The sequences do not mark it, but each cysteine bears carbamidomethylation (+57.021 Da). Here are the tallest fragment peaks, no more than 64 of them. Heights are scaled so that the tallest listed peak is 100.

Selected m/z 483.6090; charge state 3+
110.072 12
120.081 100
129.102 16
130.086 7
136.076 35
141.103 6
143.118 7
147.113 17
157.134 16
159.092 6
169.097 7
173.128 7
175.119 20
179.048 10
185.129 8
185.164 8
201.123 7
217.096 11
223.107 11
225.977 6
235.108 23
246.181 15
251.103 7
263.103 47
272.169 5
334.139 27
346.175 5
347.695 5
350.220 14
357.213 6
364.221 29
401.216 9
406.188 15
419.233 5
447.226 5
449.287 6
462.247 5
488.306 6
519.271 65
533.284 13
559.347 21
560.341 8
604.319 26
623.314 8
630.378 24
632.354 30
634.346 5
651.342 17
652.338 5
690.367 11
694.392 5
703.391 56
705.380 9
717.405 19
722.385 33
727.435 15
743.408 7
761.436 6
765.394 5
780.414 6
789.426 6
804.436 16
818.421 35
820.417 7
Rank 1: VLHVSDAPAALEVK (prob. 99%)
Mass error: +1.2 ppm
Explained intensity: 26%
Cleavages seen: 9 of 13
Protein: B3/B4 tRNA-binding domain-containing protein (F2P81_012078, A0A6A4SNM4)
Position in protein: 296-309
Protein's organism: Scophthalmus maximus
Precursor neutral mass: 1447.805 Da
Peaks accounted for:
110.072 12 imm H
120.081 100 unassigned
129.102 16 y1-H2O
130.086 7 y1-NH3
136.076 35 unassigned
141.103 6 unassigned
143.118 7 unassigned
147.113 17 y1
157.134 16 unassigned
159.092 6 unassigned
169.097 7 unassigned
173.128 7 unassigned
175.119 20 unassigned
179.048 10 unassigned
185.129 8 unassigned
185.164 8 a2
201.123 7 unassigned
217.096 11 unassigned
223.107 11 unassigned
225.977 6 unassigned
235.108 23 unassigned
246.181 15 y2
251.103 7 unassigned
263.103 47 unassigned
272.169 5 unassigned
334.139 27 unassigned
346.175 5 unassigned
347.695 5 unassigned
350.220 14 b3
357.213 6 y3-H2O
364.221 29 y7^2
401.216 9 b8-H2O^2
406.188 15 unassigned
419.233 5 unassigned
447.226 5 unassigned
449.287 6 b4
462.247 5 unassigned
488.306 6 y4
519.271 65 unassigned
533.284 13 unassigned
559.347 21 y5
560.341 8 unassigned
604.319 26 unassigned
623.314 8 unassigned
630.378 24 y6
632.354 30 unassigned
634.346 5 unassigned
651.342 17 b6
652.338 5 unassigned
690.367 11 unassigned
694.392 5 a7
703.391 56 unassigned
705.380 9 unassigned
717.405 19 unassigned
722.385 33 b7
727.435 15 y7
743.408 7 unassigned
761.436 6 unassigned
765.394 5 unassigned
780.414 6 unassigned
789.426 6 unassigned
804.436 16 unassigned
818.421 35 unassigned
820.417 7 unassigned

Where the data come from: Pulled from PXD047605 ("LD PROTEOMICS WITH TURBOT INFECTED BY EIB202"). The material is from Scophthalmus maximus. Digestion of the proteins employed trypsin. The peptide ions were fragmented by HCD; the mass spectrometer was Q Exactive HF.